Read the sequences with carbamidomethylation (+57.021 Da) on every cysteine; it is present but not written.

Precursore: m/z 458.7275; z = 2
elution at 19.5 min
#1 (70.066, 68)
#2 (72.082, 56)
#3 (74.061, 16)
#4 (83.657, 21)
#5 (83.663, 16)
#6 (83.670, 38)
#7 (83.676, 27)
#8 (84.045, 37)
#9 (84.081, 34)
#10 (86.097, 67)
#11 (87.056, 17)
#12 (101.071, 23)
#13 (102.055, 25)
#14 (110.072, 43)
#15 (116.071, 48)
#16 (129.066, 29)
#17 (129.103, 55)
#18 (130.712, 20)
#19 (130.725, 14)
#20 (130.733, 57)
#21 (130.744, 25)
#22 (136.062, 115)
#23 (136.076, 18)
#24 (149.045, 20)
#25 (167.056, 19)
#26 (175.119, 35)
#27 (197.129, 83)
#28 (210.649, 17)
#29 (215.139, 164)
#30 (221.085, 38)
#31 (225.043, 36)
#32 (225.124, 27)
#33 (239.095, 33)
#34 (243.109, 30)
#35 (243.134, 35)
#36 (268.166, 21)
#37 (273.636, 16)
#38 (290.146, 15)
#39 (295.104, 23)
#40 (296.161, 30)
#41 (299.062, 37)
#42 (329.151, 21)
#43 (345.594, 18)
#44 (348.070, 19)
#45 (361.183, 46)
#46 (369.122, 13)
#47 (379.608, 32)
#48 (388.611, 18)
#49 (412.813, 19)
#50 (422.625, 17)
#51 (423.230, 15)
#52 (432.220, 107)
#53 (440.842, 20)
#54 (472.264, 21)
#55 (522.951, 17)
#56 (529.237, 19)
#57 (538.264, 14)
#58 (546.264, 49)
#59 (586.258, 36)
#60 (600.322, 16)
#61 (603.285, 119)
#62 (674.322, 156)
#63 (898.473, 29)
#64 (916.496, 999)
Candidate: ELAGNAARD
Chance of being right: 0.99
Modifications: none | Formula: C36H61N13O15 | Mass error: -0.6 ppm | Explained intensity: 31% | Cleavages seen: 6 of 8 | Residues whose order the peaks leave open: E1-L2, R8-D9
Matched peaks: immonium E-H2O = 84.05, immonium L/I = 86.10, immonium N = 87.06, a1 = 102.06, a2 = 215.14, b2-H2O = 225.12, int(AGN) = 243.11, b2 = 243.13, y5++ = 273.64, y2 = 290.15, b3-H2O = 296.16, y7-NH3++ = 329.15, y3 = 361.18, y4 = 432.22, y5-NH3 = 529.24, b6-H2O = 538.26, y5 = 546.26, y6-NH3 = 586.26, y6 = 603.29, y7 = 674.32

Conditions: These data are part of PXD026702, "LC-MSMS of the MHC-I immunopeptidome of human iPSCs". Derived from Homo sapiens. The sample: strain: Fibro-iPSC; material: cells; treatment: untreated; extract: MHC class I immunoprecipitation (W6/32). The peptides were not produced by a protease digestion step. Recorded on Q Exactive HF.